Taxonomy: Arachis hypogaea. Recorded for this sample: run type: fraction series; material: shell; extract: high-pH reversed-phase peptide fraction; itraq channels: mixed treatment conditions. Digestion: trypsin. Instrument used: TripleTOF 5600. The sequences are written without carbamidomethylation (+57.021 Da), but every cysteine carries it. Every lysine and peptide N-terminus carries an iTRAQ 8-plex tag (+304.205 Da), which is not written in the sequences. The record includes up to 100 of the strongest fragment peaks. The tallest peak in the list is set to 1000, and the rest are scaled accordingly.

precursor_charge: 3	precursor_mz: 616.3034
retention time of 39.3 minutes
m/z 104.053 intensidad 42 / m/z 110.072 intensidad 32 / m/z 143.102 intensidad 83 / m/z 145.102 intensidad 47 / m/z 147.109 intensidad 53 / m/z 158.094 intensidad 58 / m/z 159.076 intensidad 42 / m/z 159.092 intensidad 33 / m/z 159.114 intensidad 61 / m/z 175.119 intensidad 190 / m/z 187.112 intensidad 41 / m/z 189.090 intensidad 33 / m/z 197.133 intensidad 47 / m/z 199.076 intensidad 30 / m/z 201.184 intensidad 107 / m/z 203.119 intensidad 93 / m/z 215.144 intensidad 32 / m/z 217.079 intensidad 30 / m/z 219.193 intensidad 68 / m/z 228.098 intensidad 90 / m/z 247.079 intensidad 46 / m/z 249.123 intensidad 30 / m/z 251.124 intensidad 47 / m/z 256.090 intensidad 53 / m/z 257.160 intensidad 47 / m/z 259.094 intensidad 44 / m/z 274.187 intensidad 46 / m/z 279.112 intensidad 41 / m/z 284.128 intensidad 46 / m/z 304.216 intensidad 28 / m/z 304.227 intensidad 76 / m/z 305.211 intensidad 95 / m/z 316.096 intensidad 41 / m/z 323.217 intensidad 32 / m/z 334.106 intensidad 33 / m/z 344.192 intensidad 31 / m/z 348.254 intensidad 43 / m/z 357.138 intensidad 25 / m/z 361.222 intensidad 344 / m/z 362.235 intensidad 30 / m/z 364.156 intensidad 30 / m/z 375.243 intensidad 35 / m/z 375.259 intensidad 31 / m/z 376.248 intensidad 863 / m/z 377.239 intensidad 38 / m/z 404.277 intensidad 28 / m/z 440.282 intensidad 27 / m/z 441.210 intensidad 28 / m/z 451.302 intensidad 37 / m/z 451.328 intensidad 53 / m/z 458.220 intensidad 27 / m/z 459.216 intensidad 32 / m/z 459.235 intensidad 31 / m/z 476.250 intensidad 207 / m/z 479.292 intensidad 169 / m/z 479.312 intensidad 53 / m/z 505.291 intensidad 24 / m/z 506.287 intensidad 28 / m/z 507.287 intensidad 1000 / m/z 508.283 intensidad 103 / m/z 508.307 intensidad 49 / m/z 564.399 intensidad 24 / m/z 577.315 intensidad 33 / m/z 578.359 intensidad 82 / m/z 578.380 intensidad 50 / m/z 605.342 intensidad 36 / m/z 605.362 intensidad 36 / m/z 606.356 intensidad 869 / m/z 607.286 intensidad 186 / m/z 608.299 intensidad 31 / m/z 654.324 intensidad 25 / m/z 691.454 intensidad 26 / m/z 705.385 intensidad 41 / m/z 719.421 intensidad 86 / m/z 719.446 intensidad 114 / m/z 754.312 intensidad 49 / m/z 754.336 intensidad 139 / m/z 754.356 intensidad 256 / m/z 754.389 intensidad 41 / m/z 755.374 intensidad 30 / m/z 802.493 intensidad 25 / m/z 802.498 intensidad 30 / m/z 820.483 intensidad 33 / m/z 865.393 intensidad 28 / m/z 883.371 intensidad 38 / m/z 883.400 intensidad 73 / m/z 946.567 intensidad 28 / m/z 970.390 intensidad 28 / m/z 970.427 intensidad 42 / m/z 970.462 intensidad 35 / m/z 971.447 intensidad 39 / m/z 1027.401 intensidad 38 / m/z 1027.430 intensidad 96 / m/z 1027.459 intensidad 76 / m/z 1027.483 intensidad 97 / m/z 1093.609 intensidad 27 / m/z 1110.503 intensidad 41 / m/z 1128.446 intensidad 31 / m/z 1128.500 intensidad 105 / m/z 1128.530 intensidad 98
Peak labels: y1 +R = 175.119 | y2 +V = 274.187 | y3 +S = 361.222 | y4 +D = 476.250 | y5 +M = 607.286 | y6 +F = 754.356 | y7 +E = 883.400 | y8 +S = 970.427 | y9 +G = 1027.459 | y10 +T = 1128.500 | b1 +A = 376.248 | b2 +M = 507.287 | b3 +V = 606.356 | b4 +L = 719.446 | b5 +T = 820.483 | y1-17 = 158.094 | y2-17 = 257.160 | y3-17 = 344.192 | y4-17 = 459.216 | y7-18 = 865.393 | y10-18 = 1110.503 | b5-18 = 802.493 | a1 = 348.254 | a2 = 479.292 | a3 = 578.359 | internal TG = 159.076 | internal MDS-18 = 316.096 | internal MDS = 334.106 | Imm-M = 104.053 | intact tag = 305.211
Possible peptides:
- AMVLTGSEFMDSVR - 99%
Matched intensity: 62%
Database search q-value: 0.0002
From protein: Uncharacterized protein (Ahy_A10g046936, A0A445B100)
Position in protein: 225-238
Taxon: Arachis hypogaea
Precursor neutral mass: 1845.888 Da
Order not fixed by the main ion series: none